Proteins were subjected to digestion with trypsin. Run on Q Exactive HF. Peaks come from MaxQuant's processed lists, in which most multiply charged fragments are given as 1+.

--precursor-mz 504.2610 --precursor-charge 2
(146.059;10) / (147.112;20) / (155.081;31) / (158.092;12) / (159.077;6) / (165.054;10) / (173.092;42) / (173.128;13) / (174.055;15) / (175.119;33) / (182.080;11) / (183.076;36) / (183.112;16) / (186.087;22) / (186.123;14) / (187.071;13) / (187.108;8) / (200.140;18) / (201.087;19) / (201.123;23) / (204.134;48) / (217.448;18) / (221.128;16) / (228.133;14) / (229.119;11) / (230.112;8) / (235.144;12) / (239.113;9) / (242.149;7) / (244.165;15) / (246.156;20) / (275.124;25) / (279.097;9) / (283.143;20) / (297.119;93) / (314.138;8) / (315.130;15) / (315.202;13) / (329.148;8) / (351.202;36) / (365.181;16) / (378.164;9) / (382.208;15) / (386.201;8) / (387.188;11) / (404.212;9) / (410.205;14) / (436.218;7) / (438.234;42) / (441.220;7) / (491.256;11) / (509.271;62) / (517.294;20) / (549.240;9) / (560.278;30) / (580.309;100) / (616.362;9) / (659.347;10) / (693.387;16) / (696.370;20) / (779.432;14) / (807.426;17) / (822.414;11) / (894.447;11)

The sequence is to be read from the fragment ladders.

A precursor at m/z 504.2610 with charge 2+ means a neutral mass of 1006.507 Da.

y-ion ladder, read starting at the C-terminus, from H2O plus a proton (19.018):
y1 147.112: +128.094 = K
y2 204.134: +57.022 = G
y3 351.202: +147.068 = F
y4 438.234: +87.032 = S
y5 509.271: +71.037 = A
y6 580.309: +71.038 = A
y7 693.387: +113.078 = L/I
y8 807.426: +114.039 = N
Remainder from the last y ion to MH+: 200.09 = possibly A + E (order not shown)

b series, reading in from the N-terminus, initial value a proton (1.007):
b2 201.087: +200.080 = possibly A + E, or C + P (order not shown)
b3 315.130: +114.043 = N

These singly charged ions give only part of the sequence: {200.080}NLAASFGK. L is written for L/I.

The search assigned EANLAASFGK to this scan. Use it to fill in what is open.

Gap 200.080 -> EA (200.080)
Peptide mass: 1006.508 Da (calculated).

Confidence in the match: secure
Fragment assignments:
ion	m/z
y(1)	147.112
int AN-CO	158.092
int AS	159.077
a(2)	173.092
b(2)-H2O	183.076
int AN	186.087
y(2)-H2O	186.123
y(2)-NH3	187.108
int NL-CO	200.140
b(2)	201.087
y(2)	204.134
int NL	228.133
int AAS	230.112
b(3)-H2O	297.119
b(3)	315.130
y(3)	351.202
b(4)-H2O	410.205
y(4)	438.234
y(5)-H2O	491.256
y(5)	509.271
y(6)	580.309
y(7)	693.387
y(8)	807.426